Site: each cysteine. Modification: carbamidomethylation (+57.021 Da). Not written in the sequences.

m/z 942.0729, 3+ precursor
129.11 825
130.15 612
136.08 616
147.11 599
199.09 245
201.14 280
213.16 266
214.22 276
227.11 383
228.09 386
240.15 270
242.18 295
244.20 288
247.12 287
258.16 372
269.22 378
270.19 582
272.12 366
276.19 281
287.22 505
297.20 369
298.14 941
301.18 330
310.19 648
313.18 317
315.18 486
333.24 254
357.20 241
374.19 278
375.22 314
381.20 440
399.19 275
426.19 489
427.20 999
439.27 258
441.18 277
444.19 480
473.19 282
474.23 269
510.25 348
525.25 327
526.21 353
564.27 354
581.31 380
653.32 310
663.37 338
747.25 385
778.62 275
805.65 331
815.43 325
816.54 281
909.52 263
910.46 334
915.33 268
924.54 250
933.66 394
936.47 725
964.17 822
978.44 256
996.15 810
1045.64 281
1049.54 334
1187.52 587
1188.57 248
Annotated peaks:
b3-NH3	427.20
b2-NH3	298.14
y1-H2O	129.11
y17++	996.15
precursor-H2O+++	936.47
y2	310.19
imm Y	136.08
y1	147.11
a2	287.22
b3-H2O	426.19
b2	315.18
b3	444.19
y3	381.20
y4	510.25
b4-H2O or y13+++	525.25
b5-H2O	653.32
Sequences that fit:
* QWEVQYPTGYDEDGRDM[Oxidation]VEEAYK (90%)
Mods: oxidation on M17
Molecular formula: C123H174N30O45S
Intensity explained: 37%
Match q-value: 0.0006
Protein: Putative DNA-directed RNA polymerase beta' subunit (SPN3US_0035, G5DEC8)
Species: Salmonella phage
Measured neutral mass: 2823.197 Da
Residues the ladder does not order: Q1-W2, V4-Y6, P7-E19

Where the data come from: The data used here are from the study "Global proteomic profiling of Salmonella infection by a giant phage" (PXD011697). The sample under study is from Salmonella phage SPN3US. Conditions of this sample: material: cells; medium: M9CA medium with glucose. Cleaved with trypsin. The instrument in this experiment was Orbitrap Fusion Lumos. Fragments were measured at unit resolution, so match them within 0.5 m/z.